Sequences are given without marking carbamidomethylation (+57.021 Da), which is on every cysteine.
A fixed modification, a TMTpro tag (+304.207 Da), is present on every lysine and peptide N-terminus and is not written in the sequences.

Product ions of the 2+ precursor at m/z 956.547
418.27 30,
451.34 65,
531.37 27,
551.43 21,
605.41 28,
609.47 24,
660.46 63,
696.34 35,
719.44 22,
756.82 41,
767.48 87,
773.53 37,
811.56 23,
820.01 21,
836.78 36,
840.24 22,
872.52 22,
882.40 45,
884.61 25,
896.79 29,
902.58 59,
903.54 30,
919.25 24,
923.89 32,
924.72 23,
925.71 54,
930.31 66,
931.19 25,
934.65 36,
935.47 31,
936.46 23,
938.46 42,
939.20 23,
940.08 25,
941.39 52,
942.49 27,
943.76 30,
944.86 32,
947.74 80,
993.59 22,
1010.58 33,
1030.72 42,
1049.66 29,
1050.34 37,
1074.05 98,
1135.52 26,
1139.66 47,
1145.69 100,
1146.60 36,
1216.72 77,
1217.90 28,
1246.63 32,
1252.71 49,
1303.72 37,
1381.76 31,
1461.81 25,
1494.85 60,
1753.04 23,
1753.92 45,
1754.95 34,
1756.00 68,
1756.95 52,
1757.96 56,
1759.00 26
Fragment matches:
y1	451.34
y3	609.47
y4	696.34
y5	767.48
y6	882.40
y7	1010.58
y8	1139.66
y9	1252.71
y10	1381.76
y11	1494.85
b1	418.27
b2	531.37
b3	660.46
b4	773.53
b5	902.58
b6	1030.72
b7	1145.69
b8	1216.72
b9	1303.72
b11	1461.81
y7-NH3	993.59
b5-H2O	884.61
precursor-H2O++	947.74
b5 isotope	903.54
b7 isotope	1146.60
b8 isotope	1217.90
Assignment: LLELEQDASSAK - very high, 99%
Modifications: only the fixed ones; Elemental formula: C71[13C]14H144N16[15N]4O28; Theoretical neutral mass: 1911.0810 Da; Matched intensity: 47%; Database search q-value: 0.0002; Measured neutral mass: 1911.079 Da

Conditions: Sample organism: Homo sapiens. Recorded for this sample: strain: HEK293A; material: cells; extract: streptavidin pulldown of biotinylated proteins; multiplexed conditions: Galphaq(Q209L)-TurboID, Galphaq(wild type)-TurboID, TurboID-CaaX control. Proteolytic enzyme: trypsin. Instrument used: Orbitrap Fusion. Fragmentation used: CID. Fragment masses are of low resolution, good to about 0.5 m/z.